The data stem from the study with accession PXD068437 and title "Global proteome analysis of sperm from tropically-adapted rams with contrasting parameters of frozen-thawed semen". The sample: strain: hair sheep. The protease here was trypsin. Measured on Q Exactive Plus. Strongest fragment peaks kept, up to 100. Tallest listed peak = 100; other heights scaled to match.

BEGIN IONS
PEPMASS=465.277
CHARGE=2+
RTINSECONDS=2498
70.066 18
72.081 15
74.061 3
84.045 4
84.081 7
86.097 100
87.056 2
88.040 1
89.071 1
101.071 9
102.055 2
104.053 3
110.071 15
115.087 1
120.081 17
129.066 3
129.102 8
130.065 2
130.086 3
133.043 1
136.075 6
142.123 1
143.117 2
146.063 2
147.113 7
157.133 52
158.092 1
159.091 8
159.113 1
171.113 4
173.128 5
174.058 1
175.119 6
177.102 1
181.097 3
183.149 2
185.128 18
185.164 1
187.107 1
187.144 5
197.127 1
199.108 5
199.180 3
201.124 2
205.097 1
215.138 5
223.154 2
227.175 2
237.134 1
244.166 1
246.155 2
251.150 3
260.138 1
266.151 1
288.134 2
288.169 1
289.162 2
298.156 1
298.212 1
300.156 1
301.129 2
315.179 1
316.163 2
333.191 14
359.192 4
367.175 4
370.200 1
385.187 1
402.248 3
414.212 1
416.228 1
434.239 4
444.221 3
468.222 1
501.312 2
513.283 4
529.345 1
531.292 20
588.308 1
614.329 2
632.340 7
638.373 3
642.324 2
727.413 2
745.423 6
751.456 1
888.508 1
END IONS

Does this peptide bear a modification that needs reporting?
No reportable modification.

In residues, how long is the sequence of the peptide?
Residues: 8.

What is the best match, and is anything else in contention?
ALLTPTWK
Estimated confidence: 99%

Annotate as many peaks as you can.
imm. P (70.07), imm. T (74.06), imm. K-NH3 (84.08), imm. L/I (86.10), y1-H2O (129.10), y1-NH3 (130.09), y1 (147.11), a2 (157.13), imm. W (159.09), internal TP-CO (171.11), internal TP-H2O (181.10), b2 (185.13), internal LT-CO (187.14), internal LT-H2O (197.13), internal TP (199.11), internal LL-CO (199.18), internal LT (215.14), internal LL (227.18), internal TW-CO (260.14), y4++ (266.15), internal TW (288.13), b3 (298.21), internal TPT (300.16), y2-H2O (315.18), y2-NH3 (316.16), y2 (333.19), internal PTW-H2O (367.18), internal PTW (385.19), y3-H2O (416.23), y3 (434.24), y4-H2O (513.28), y4 (531.29), y5-H2O (614.33), y5 (632.34), y6-H2O (727.41), y6 (745.42)

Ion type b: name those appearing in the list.
b2 and b3.

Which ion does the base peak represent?
m/z 86.097, ion imm. L/I, the immonium ion of leucine or isoleucine.

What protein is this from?
Acrosin-binding protein (JEQ12_015028, A0A836D5L5), residues 245 to 252 (other genes whose proteins hold it: 1).